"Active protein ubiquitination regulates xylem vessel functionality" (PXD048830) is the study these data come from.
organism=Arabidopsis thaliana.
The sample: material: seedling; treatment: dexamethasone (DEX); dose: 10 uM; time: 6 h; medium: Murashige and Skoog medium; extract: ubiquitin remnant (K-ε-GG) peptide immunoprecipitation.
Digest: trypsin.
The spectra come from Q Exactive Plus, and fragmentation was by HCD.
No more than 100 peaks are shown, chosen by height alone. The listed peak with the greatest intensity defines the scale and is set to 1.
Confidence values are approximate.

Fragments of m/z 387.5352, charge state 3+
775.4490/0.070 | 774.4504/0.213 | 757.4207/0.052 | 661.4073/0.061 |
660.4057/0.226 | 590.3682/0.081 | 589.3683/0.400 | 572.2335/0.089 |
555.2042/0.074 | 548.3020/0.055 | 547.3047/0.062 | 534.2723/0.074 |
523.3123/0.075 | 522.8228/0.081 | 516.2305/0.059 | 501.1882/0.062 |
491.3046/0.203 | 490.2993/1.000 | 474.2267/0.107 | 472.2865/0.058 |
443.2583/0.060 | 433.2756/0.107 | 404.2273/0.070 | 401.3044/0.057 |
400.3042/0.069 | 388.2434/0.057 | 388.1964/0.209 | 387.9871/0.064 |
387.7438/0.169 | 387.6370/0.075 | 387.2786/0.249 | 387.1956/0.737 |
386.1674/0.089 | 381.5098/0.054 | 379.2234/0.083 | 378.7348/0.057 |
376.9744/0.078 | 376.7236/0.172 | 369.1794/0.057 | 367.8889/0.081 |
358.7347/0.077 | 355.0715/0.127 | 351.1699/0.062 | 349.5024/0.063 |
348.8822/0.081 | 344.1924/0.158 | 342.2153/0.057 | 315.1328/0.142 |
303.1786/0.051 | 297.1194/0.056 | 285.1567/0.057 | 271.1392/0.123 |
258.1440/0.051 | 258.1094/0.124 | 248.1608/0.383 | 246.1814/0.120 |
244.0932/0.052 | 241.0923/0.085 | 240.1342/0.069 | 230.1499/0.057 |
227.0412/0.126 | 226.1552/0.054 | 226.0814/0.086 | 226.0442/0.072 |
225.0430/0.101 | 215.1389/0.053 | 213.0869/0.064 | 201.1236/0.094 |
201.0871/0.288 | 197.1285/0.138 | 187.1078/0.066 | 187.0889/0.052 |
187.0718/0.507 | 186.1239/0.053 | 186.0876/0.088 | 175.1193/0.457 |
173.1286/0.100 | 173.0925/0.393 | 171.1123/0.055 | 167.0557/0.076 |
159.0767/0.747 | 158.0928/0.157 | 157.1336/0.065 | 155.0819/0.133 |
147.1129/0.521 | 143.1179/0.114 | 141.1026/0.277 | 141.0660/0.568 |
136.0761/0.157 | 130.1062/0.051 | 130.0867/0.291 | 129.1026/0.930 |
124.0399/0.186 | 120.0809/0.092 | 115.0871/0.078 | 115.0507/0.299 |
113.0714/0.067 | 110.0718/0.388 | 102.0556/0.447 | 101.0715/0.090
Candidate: GEAENAVK(gg)TK 0.99
Monoisotopic mass: 1159.5833 Da
Precursor error: +0.4 ppm
Bonds covered: 8 of 9
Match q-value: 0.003
Protein: Uncharacterized protein At2g34460, chloroplastic (At2g34460, Q8H124)
Location: 38-47
Taxon: Arabidopsis thaliana
Neutral mass: 1159.584 Da
Residues whose order the peaks leave open: G1-E2
Peak identities: E immonium (102.0556) | y1-H2O (129.1026) | y1-NH3 (130.0867) | y1-H2O isotope (130.1062) | y1 (147.1129) | a2 (159.0767) | b2 (187.0718) | y2-H2O (230.1499) | y2 (248.1608) | b3 (258.1094) | int. NAV (285.1567) | int. AEN-H2O (297.1194) | int. AEN (315.1328) | int. AENA (386.1674) | y3-H2O (472.2865) | y3 (490.2993) | y3 isotope (491.3046) | b6-NH3 (555.2042) | b6 (572.2335) | y4 (589.3683) | y4 isotope (590.3682) | y5 (660.4057) | y5 isotope (661.4073) | y6-NH3 (757.4207) | y6 (774.4504) | y6 isotope (775.4490)